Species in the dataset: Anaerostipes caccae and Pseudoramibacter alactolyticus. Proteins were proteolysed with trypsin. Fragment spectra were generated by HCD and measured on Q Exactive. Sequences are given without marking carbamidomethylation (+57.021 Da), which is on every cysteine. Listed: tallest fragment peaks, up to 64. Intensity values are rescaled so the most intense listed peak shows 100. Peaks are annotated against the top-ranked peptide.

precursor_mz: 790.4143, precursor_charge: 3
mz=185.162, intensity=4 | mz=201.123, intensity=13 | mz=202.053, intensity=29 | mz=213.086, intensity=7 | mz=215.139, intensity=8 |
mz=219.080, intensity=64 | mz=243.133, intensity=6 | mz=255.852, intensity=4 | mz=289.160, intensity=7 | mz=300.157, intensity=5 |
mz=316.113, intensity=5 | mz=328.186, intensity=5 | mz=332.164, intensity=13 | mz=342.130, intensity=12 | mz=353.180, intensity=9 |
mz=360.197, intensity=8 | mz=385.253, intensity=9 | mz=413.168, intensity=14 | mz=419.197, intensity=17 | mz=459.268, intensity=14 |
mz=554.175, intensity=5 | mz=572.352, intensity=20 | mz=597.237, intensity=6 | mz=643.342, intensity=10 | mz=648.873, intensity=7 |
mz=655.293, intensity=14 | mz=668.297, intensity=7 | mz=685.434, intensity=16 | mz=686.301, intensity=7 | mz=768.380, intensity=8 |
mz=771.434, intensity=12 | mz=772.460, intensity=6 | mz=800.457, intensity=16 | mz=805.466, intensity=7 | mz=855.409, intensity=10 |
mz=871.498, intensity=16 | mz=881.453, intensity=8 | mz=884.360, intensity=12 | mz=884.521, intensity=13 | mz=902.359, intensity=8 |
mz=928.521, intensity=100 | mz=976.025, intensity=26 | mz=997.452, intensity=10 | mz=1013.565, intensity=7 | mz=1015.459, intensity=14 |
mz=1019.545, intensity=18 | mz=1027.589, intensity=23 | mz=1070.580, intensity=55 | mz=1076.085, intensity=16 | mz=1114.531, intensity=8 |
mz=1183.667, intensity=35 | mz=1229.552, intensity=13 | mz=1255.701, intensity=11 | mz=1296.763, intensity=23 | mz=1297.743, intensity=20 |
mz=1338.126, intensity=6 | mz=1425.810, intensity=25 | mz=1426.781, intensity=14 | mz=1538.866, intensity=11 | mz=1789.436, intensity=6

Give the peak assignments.
219.080 → b2
1070.580 → y9
1183.667 → y10
976.025 → y17^2+
1425.810 → y12
1296.763 → y11
1019.545 → y18^2+
419.197 → b4
1076.085 → y19^2+
655.293 → PDEALE internal
413.168 → PDEA internal
884.521 → y7
332.164 → b3
201.123 → IS internal
342.130 → PDE internal
771.434 → y6
1538.866 → y13
643.342 → y5
385.253 → y3
213.086 → PD internal
648.873 → y11^2+
805.466 → y14^2+
1013.565 → y8
300.157 → IGE internal
316.113 → DEA internal

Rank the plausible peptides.
AM(+15.99)ISPDEALEIIGEIKEELPR
Probability correct: 99%
Likely interfering peptide: EIQEDASELVDLVGADIIVAGGR (3+, m/z 790.41): b2 243.133, y3 289.160, y4 360.197, y5 459.268, y6 572.352, y7 685.434, b6 686.301, y9 871.498, y10 928.521, b9 1015.459, y11 1027.589, b10 1114.531, b11 1229.552, y13 1255.701